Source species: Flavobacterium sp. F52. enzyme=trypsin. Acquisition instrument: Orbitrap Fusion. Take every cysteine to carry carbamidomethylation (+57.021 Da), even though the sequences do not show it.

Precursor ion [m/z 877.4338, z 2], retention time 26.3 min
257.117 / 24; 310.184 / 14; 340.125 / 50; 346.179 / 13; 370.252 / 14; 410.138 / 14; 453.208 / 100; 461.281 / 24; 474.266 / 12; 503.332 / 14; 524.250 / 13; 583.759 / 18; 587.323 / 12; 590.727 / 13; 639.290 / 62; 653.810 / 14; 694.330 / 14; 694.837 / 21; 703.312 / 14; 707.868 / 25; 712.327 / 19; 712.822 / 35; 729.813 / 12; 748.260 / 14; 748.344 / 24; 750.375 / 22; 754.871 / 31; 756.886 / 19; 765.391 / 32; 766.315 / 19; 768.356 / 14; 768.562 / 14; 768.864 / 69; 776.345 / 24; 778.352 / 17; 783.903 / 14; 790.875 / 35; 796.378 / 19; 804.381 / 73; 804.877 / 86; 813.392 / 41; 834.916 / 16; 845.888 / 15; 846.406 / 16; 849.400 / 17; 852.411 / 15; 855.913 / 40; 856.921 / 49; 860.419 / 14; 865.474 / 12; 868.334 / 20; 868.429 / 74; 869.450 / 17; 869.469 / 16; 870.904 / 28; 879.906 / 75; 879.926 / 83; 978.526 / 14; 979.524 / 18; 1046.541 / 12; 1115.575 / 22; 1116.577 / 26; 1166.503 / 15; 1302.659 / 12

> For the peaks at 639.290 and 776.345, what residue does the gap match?
That is a gap of 137.055, so it matches histidine (H) (residue mass 137.059).

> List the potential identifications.
SHDLWHNEFKELAK 99%

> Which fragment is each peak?
mz,ion
340.125,b3
453.208,b4
583.759,b9++
639.290,b5
703.312,b11-H2O++
707.868,y11++
712.327,b11++
756.886,y12-NH3++
765.391,y12++
768.864,b12++
776.345,b6
804.381,b13++
804.877,b13++ isotope
868.429,p-H2O++
978.526,y8
1115.575,y9
1116.577,y9 isotope
1166.503,b9

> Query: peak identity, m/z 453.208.
m/z 453.208 is due to b4, that is, the first 4 residues (SHDL), charge 1+.

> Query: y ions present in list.
y8, y9, y11 and y12.

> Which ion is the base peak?
That's b4 at m/z 453.208, in other words the first 4 residues (SHDL), charge 1+.

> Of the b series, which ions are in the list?
b3, b4, b5, b6, b9, b11, b12 and b13.